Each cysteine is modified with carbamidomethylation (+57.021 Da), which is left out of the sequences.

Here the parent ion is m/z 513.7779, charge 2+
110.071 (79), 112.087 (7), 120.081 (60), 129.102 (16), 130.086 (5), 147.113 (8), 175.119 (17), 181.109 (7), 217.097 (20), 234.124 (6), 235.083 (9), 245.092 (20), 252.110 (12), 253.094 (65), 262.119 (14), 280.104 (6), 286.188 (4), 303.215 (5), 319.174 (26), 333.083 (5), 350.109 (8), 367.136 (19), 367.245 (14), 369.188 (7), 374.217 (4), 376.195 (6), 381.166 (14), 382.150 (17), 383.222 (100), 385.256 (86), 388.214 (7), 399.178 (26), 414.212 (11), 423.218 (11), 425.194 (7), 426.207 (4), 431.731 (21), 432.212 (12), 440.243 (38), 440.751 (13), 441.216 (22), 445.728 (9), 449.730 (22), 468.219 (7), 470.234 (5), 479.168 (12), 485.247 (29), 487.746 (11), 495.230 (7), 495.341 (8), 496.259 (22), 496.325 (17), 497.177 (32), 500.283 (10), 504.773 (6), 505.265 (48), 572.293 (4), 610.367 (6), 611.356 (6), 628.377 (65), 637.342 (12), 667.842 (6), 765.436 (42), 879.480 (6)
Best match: FNHDPLRK (very strong)
Modified residues: none | Formula: C46H71N15O12 | Monoisotopic mass: 1025.5407 Da | Error: +0.6 ppm | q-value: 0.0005 | From protein: SsrA-binding protein (smpB, A0A857DML6) | Precursor neutral mass: 1025.541 Da
Explained peaks:
110.071 79 immonium H
112.087 7 immonium R-NH3
120.081 60 immonium F
129.102 16 y1-H2O
130.086 5 y1-NH3
147.113 8 y1
175.119 17 unknown
181.109 7 unknown
217.097 20 unknown
234.124 6 a2
235.083 9 unknown
245.092 20 b2-NH3
252.110 12 int(NH)
253.094 65 int(HD)
262.119 14 b2
280.104 6 unknown
286.188 4 y2-NH3
303.215 5 y2
319.174 26 unknown
333.083 5 unknown
350.109 8 unknown
367.136 19 int(NHD)
367.245 14 int(PLR)
369.188 7 unknown
374.217 4 y6-H2O^2+
376.195 6 unknown
381.166 14 b3-H2O
382.150 17 b3-NH3
383.222 100 y6^2+
385.256 86 unknown
388.214 7 unknown
399.178 26 b3
414.212 11 unknown
423.218 11 unknown
425.194 7 unknown
426.207 4 unknown
431.731 21 y7-NH3^2+
432.212 12 b7-NH3^2+
440.243 38 y7^2+
440.751 13 unknown
441.216 22 unknown
445.728 9 unknown
449.730 22 unknown
468.219 7 unknown
470.234 5 unknown
479.168 12 unknown
485.247 29 unknown
487.746 11 unknown
495.230 7 unknown
495.341 8 y4-H2O
496.259 22 unknown
496.325 17 y4-NH3
497.177 32 b4-NH3
500.283 10 unknown
504.773 6 prec-H2O^2+
505.265 48 prec-NH3^2+
572.293 4 unknown
610.367 6 y5-H2O
611.356 6 y5-NH3
628.377 65 y5
637.342 12 unknown
667.842 6 unknown
765.436 42 y6
879.480 6 y7

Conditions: In terms of species, the sample is from Dehalobacter restrictus. Protease used: trypsin. Acquisition: HCD on Orbitrap Exploris 480.